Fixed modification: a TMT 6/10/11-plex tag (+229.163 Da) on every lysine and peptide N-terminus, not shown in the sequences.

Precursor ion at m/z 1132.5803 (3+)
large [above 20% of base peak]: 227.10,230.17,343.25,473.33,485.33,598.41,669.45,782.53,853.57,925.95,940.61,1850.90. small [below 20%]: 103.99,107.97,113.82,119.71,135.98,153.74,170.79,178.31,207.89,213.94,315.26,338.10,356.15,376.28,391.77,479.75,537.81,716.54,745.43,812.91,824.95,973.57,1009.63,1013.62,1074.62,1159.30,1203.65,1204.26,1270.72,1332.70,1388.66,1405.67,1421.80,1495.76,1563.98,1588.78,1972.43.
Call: LAALALASSENSSTPEEYEETQSERPK
Assignment confidence: high, 99%
Elemental formula: C139[13C]8H237N35[15N]2O54
Mass error: +1.3 ppm
Explained intensity: 72%
Organism: Canis lupus
Peaks accounted for: b5 = 669.45 | b4 = 598.41 | b6 = 782.53 | b7 = 853.57 | whole tag = 230.17 | b3 = 485.33 | y13^2 = 925.95 | y13 = 1850.90 | b1 = 343.25 | b8 = 940.61 | y2 = 473.33 | internal-PE = 227.10 | y10 = 1495.76 | y1 = 376.28 | y9 = 1332.70 | y7 = 1074.62 | y8 = 1203.65 | a1 = 315.26 | b11 = 1270.72 | y7^2 = 537.81 | y11^2 = 812.91 | b9-H2O = 1009.63 | y6 = 973.57 | internal-PEE = 356.15

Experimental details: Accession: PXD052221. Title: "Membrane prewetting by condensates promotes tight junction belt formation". The sample analysed here came from Canis lupus familiaris. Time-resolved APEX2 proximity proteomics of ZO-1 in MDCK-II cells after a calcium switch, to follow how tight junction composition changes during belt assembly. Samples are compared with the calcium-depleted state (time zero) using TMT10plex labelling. The sample: strain: MDCK-II. Peptides were produced with trypsin as the protease. Tandem mass spectra were obtained on Orbitrap Fusion Lumos.